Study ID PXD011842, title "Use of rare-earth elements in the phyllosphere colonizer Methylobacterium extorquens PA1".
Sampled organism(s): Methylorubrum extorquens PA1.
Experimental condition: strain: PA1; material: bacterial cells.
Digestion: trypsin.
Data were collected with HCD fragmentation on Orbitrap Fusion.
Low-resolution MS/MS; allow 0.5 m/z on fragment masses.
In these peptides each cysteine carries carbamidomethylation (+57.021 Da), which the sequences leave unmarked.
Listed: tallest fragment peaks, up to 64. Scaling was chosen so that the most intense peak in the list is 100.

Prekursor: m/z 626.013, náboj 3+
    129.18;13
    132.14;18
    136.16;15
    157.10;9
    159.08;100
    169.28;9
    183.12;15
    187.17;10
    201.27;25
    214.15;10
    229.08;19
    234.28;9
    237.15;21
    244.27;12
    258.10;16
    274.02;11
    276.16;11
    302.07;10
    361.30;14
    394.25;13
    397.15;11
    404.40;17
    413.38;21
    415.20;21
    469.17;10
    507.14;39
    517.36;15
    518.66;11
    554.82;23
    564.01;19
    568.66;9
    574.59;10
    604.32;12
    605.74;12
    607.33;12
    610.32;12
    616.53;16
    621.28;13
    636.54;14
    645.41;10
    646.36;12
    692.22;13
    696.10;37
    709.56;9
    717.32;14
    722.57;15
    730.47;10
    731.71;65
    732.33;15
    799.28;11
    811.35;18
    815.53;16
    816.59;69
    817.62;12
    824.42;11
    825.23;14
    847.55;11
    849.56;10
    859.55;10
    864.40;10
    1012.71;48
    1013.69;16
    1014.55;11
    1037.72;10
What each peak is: 129.18 -> y1-H2O, 136.16 -> imm(Y), 159.08 -> imm(W), 201.27 -> a2, 229.08 -> b2, 276.16 -> y2, 404.40 -> y3, 415.20 -> b3, 507.14 -> y9(2+), 517.36 -> y4, 564.01 -> y10(2+), 574.59 -> b10(2+), 616.53 -> y5, 645.41 -> y11(2+), 696.10 -> y12(2+), 731.71 -> y13(2+), 732.33 -> b6-H2O, 816.59 -> y7, 817.62 -> y7+i, 824.42 -> y14(2+), 864.40 -> b7, 1012.71 -> y9, 1013.69 -> y9+i
Call: LDWATYNPVSLVLKEK, high
Mods: none; Molecular formula: C88H138N20O25; Monoisotopic mass: 1875.0142 Da; Explained intensity: 54%; Bonds covered: 12 of 15; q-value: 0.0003; Observed mass: 1875.017 Da